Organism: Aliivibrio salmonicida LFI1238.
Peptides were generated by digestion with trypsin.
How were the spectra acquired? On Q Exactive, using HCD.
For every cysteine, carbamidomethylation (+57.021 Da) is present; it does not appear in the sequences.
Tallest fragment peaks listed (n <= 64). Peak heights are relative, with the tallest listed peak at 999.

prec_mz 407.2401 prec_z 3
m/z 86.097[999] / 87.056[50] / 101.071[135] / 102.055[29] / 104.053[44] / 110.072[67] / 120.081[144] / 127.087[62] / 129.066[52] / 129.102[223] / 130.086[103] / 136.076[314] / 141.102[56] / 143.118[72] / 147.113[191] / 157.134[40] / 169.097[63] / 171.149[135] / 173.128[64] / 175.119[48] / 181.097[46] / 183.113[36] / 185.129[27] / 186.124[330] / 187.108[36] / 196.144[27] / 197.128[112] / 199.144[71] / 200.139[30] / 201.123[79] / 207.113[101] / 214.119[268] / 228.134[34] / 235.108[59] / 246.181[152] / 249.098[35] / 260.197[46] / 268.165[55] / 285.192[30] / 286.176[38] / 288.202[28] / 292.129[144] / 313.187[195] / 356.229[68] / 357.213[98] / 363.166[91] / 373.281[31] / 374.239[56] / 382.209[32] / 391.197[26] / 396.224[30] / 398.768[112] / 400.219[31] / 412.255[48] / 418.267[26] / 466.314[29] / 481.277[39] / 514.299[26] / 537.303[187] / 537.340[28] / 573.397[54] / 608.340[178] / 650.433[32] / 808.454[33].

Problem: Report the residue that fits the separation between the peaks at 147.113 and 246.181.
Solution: Delta = 99.068; match: valine (V) (residue mass 99.068).

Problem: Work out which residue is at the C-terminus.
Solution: Lysine, symbol K.

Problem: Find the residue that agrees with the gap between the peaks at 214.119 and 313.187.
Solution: Peak-to-peak difference 99.068; matches valine (V), residue mass 99.068.

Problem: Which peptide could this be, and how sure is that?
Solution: NVVVSLAYQVK, 99%

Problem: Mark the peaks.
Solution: 86.097 is imm. L/I, 186.124 is a2, 136.076 is imm. Y, 214.119 is b2, 129.102 is y1-H2O, 313.187 is b3, 147.113 is y1, 537.303 is y4, 608.340 is y5, 246.181 is y2, 292.129 is internal YQ, 171.149 is internal VV-CO, 101.071 is imm. Q, 130.086 is y1-NH3, 207.113 is internal AY-CO, 357.213 is y3-NH3, 363.166 is internal AYQ, 201.123 is internal SL, 199.144 is internal VV, 356.229 is y3-H2O, 173.128 is internal SL-CO, 169.097 is internal VS-H2O, 235.108 is internal AY, 374.239 is y3, 268.165 is internal VVS-H2O, 87.056 is a1, 412.255 is b4, 157.134 is internal LA-CO, 481.277 is b5-H2O, 286.176 is internal VVS, 183.113 is internal SL-H2O, 187.108 is internal VS, 228.134 is internal QV, 808.454 is y7, 285.192 is a3, 200.139 is internal QV-CO, 185.129 is internal LA, 391.197 is internal YQV